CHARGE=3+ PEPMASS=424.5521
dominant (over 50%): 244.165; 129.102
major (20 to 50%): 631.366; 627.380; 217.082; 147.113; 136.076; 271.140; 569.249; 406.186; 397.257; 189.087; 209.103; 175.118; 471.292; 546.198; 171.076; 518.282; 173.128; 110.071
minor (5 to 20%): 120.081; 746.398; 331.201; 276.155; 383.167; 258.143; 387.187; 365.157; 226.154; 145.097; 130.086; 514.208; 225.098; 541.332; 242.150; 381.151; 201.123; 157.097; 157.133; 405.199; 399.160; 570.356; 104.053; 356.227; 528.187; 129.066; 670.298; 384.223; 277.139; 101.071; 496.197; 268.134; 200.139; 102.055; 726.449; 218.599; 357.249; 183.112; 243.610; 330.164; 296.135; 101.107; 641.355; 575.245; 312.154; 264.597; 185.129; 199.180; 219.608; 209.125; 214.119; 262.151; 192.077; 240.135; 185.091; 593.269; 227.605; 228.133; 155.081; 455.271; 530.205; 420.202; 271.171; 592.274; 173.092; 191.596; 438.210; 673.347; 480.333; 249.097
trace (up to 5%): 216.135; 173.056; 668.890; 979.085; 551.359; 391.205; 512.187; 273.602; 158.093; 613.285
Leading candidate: AH(ox)SSM(ox)VGVNLPK - 40%
Fragment annotation: 101.107 [imm(K)], 104.053 [imm(M)], 110.071 [imm(H)], 129.102 [y1-H2O], 130.086 [y1-NH3], 147.113 [y1], 225.098 [b2], 226.154 [y2-H2O], 244.165 [y2], 264.597 [b5-H2O²⁺], 271.140 [internal-GVN], 273.602 [b5²⁺], 357.249 [y3], 381.151 [b4-H2O], 384.223 [internal-GVNL], 399.160 [b4], 471.292 [y4], 528.187 [b5-H2O], 546.198 [b5], 570.356 [y5], 627.380 [y6], 726.449 [y7]

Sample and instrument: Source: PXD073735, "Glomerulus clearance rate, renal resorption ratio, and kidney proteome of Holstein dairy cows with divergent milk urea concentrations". The sample originates from Bos taurus. Sample details: strain: German Holstein; material: kidney cortex and medulla; medium: total mixed ration, 15% crude protein. Proteins were proteolysed with trypsin. Note that the instrument was Q Exactive HF.